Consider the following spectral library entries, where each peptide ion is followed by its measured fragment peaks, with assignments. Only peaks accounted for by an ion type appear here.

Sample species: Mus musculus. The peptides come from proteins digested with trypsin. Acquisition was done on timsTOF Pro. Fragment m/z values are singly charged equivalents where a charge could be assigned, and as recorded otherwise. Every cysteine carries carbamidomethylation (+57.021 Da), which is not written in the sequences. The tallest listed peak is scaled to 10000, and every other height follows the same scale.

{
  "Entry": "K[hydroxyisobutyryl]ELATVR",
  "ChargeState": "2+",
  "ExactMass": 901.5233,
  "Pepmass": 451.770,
  "Mz": [274.188,316.185,326.171,344.181,375.238,429.238,442.762,446.270,457.266,528.298,541.346,559.357,611.345,670.390,688.398,710.410,902.531],
  "I": [143,1198,408,1301,952,110,493,2440,767,524,236,9204,130,685,6050,130,10000],
  "ion": ["y2","a2","b2-H2O","b2","y3","y4-NH3","precursor-H2O(2+)","y4","b3","b4","y5-H2O","y5","b5-H2O","y6-H2O","y6","b6-H2O","precursor"]
}
Assignment confidence: 0.90